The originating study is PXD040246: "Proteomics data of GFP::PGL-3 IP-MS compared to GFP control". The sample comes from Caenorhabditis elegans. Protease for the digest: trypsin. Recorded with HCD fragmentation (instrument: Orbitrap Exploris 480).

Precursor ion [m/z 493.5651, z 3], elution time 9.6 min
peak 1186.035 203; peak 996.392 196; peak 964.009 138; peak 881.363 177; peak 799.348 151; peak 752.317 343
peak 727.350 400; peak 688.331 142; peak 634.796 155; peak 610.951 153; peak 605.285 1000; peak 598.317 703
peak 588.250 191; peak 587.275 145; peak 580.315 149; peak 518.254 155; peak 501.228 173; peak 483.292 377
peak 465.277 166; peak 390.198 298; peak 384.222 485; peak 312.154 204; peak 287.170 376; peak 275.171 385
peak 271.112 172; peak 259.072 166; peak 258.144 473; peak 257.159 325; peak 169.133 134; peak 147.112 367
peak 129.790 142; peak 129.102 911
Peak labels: y1 +K (147.112); y2 +Q (275.171); y3 +D (390.198); y4 +Q (518.254); y5 +S (605.285); y6 +M[Oxidation] (752.317); y7 +E (881.363); y8 +D (996.392); b3 +KSA (287.170); b4 +P (384.222); b5 +V (483.292); b6 +D (598.317); b7 +E (727.350); y1-H2O (129.102); y2-H2O (257.159); y2-NH3 (258.144); y4-NH3 (501.228); y5-H2O (587.275); y10-NH3²⁺ (588.250); b5-H2O (465.277); b6-H2O (580.315); int. PVD (312.154)
Leading candidate: KSAPVDEM[Oxidation]SQDQK
Confidence in the match: firm, 99%
Modifications: oxidation on M8 | Elemental formula: C59H99N17O25S | Monoisotopic mass: 1477.6719 Da | Error: +1.1 ppm | Bonds covered: 10 of 12 | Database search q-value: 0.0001